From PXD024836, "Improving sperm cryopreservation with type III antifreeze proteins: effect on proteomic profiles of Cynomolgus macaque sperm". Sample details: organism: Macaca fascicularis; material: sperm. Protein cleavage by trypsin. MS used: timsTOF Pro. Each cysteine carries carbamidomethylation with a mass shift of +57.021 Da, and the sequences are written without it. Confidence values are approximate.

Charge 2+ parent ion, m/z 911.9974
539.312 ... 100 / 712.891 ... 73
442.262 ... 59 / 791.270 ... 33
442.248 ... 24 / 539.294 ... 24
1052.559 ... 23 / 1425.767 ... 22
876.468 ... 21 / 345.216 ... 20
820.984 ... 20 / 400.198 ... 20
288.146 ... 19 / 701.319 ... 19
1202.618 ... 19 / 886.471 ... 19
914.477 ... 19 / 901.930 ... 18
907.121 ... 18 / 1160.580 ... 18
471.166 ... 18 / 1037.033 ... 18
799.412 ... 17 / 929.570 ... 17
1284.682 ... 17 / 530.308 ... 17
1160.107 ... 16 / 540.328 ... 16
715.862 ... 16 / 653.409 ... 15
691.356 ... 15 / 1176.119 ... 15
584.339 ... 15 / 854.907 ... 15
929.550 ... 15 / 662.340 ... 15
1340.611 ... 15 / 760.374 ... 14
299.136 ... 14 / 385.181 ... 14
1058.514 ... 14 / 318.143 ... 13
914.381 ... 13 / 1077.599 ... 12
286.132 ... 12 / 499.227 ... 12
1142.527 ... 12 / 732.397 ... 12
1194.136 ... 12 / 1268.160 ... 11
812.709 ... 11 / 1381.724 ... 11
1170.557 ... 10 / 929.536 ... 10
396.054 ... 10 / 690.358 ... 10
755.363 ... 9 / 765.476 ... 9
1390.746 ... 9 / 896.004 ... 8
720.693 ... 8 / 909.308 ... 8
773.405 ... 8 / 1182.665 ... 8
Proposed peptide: ADVIPVHYYLIPPPTK (highly likely, 90%)
Theoretical neutral mass: 1822.0029 Da
Share of listed intensity explained: 30%
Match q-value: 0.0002
Measured neutral mass: 1821.980 Da
Order taken from the database: D2-V3, P5-H7, P14-K16
Ions assigned: y3 = 345.216 | y4 = 442.262 | y5 = 539.312 | y7 = 765.476 | y12^2 = 712.891 | y15^2 = 876.468 | b3 = 286.132 | b7 = 732.397 | b9 = 1058.514 | b11 = 1284.682 | b12 = 1381.724